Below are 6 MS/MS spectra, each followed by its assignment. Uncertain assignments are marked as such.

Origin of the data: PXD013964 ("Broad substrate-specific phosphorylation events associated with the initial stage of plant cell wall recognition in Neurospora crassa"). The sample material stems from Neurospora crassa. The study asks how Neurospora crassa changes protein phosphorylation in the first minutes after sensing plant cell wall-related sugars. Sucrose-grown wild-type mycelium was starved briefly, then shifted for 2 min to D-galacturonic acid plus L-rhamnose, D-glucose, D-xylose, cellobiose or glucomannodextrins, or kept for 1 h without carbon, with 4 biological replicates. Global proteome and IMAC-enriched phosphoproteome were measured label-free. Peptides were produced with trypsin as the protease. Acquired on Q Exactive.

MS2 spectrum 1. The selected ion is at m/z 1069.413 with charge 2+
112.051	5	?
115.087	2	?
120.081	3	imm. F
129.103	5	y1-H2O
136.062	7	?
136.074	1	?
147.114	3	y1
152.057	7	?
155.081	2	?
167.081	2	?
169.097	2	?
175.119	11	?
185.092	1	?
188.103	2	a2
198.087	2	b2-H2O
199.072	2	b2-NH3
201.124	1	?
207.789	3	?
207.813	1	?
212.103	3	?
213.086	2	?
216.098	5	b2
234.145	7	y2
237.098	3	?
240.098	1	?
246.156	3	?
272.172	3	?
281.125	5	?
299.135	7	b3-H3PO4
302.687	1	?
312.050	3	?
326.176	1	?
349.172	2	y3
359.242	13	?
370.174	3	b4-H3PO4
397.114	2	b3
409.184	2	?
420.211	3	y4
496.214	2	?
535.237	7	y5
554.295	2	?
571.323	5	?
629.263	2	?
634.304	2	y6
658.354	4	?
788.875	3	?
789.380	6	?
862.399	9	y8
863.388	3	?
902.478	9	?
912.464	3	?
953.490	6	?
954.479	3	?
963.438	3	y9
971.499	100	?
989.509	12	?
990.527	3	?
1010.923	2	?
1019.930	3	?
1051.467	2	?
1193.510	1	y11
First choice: NTT[Phospho]AGSEGFDDTPMVDADSK
Chance of being right: 75%
Also possible: NTTAGS[Phospho]EGFDDTPMVDADSK (prob. 15%)
The doubt is over which residue is modified.

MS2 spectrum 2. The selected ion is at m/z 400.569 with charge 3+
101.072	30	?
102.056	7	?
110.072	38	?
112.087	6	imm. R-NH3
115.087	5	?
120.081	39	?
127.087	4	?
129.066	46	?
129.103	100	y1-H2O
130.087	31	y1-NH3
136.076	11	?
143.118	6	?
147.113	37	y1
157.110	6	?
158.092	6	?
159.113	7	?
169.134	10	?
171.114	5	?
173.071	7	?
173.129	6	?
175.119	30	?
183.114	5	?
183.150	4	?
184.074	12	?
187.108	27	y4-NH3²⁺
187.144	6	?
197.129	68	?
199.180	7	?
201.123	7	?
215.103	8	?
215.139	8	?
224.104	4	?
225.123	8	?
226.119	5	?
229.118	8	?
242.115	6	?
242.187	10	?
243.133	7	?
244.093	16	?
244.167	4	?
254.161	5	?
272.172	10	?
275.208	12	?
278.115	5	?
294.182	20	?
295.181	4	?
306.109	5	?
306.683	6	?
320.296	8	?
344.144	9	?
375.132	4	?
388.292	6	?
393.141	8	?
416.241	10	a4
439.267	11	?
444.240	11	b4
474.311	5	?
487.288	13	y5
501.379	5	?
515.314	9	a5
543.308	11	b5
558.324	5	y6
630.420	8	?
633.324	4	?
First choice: RGMVVVAPGSVK
Chance of being right: 90%

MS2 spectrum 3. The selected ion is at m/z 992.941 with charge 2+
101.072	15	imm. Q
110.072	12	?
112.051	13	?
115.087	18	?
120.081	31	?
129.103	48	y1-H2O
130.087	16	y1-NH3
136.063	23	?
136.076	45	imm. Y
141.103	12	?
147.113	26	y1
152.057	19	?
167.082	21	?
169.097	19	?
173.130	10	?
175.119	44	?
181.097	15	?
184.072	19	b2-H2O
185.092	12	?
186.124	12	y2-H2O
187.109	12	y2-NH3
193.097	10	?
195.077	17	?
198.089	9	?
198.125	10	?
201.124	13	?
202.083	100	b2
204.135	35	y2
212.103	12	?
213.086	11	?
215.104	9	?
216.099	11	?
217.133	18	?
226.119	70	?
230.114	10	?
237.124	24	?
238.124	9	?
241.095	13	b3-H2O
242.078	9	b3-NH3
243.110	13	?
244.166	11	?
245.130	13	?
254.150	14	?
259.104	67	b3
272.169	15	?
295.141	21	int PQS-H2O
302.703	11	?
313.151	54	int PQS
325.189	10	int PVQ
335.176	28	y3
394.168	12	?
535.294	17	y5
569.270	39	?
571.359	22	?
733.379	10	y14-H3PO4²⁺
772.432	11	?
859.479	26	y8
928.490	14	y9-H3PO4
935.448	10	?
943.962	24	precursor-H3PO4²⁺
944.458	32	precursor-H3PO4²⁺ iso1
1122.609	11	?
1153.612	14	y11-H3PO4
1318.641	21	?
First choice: NSGYPQSPQS[Phospho]PVQSLMGK
Chance of being right: 90%
Also possible: NSGYPQS[Phospho]PQSPVQSLMGK (prob. 10%)
The doubt is over which residue is modified.

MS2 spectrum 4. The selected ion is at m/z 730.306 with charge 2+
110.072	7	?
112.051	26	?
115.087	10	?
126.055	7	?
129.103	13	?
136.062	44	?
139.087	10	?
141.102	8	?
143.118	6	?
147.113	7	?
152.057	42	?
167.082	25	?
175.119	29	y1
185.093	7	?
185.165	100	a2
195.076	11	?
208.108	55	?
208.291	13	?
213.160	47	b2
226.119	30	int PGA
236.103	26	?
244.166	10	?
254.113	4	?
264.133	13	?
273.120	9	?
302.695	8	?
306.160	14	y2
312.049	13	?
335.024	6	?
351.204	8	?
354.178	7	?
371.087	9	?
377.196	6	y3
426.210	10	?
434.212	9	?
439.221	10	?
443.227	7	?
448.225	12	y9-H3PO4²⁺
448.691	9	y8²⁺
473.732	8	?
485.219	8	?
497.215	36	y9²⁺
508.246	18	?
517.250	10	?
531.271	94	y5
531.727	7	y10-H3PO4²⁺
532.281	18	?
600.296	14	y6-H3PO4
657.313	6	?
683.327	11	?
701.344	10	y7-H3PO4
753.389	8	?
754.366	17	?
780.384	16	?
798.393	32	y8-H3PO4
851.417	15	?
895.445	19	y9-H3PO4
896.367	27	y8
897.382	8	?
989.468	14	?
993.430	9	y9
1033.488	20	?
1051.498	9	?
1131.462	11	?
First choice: VLSS[Phospho]PPTS[Phospho]PGAMR
Chance of being right: 90%
Also possible: VLS[Phospho]SPPTS[Phospho]PGAMR (prob. 5%)
The doubt is over which residue is modified.

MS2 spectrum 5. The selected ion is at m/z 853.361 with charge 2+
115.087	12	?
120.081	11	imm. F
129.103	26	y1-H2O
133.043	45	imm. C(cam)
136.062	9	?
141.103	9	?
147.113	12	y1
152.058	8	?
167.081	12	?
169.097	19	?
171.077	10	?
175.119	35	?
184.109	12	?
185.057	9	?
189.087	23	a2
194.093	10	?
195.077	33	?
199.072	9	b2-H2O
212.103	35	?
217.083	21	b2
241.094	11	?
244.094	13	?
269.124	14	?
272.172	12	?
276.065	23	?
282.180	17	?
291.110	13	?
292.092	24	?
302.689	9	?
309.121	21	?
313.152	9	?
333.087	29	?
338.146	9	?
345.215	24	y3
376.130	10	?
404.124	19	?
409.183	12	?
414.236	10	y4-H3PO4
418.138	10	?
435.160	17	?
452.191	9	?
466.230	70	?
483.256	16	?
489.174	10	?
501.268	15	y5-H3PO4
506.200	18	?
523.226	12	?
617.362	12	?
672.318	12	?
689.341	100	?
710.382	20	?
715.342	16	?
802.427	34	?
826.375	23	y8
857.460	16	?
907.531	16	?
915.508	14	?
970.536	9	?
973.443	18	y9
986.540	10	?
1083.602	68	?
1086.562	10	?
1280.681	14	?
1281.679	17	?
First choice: SEC[Carbamidomethyl]DGALFGAVSS[Phospho]PTK
Chance of being right: 85%
Also possible: SEC[Carbamidomethyl]DGALFGAVS[Phospho]SPTK (prob. 5%)
The doubt is over which residue is modified.

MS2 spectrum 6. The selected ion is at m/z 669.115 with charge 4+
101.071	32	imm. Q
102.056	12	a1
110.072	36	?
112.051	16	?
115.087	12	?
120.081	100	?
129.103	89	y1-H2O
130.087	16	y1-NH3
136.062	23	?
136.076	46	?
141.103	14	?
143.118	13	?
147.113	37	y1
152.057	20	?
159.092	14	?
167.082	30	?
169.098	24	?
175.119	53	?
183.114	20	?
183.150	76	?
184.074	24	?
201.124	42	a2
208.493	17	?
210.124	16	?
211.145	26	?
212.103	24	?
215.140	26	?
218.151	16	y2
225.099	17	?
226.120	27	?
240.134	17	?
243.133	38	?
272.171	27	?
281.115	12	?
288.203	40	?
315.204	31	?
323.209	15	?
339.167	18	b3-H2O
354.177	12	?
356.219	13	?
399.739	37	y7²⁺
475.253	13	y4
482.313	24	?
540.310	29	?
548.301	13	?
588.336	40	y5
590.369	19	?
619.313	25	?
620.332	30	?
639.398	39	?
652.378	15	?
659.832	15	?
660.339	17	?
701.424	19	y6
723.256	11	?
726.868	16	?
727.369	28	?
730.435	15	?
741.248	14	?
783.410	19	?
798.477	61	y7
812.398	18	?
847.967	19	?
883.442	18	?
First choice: EVQKPQQPPKPAVAS[Phospho]PLPILEQAK
Chance of being right: 90%